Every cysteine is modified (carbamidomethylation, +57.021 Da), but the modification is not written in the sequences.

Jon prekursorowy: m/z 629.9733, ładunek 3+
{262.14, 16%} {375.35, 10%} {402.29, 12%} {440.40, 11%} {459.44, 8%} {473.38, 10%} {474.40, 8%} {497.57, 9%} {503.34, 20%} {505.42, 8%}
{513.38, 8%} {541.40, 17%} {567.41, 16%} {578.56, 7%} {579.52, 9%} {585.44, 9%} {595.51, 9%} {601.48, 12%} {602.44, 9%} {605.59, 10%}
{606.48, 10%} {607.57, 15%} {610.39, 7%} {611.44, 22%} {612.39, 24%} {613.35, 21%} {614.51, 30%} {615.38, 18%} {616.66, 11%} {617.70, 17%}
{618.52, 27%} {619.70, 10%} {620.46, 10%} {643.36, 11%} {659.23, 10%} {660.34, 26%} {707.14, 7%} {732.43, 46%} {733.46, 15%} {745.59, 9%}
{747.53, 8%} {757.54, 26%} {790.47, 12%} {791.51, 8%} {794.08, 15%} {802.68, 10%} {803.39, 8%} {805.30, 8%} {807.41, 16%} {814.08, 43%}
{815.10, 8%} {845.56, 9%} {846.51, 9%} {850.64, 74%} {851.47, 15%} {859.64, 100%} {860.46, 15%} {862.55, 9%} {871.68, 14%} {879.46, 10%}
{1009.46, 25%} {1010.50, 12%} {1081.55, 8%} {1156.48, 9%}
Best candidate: AVLDNFFSDFTQQLDK
Confidence: almost certain
Other possibilities: none found
Precursor error: -3.7 ppm | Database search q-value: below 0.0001 | Order not fixed by the main ion series: A1-V2, L3-D4, S8-D9, T11-Q12
Annotated peaks: [(262.14, "y2"), (375.35, "y3"), (440.40, "y7++"), (503.34, "y4"), (505.42, "b9++"), (513.38, "b5"), (541.40, "y9++"), (660.34, "b6"), (732.43, "y6"), (733.46, "y6 isotope"), (745.59, "y12++"), (757.54, "b13++"), (807.41, "b7"), (814.08, "b14++"), (850.64, "y14-H2O++"), (859.64, "y14++"), (871.68, "b15++"), (879.46, "y7"), (1009.46, "b9"), (1010.50, "b9 isotope"), (1081.55, "y9"), (1156.48, "b10")]

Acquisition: Protease used: trypsin. MS instrument: LTQ Orbitrap Velos. The fragment scans are low resolution (about ±0.5 m/z).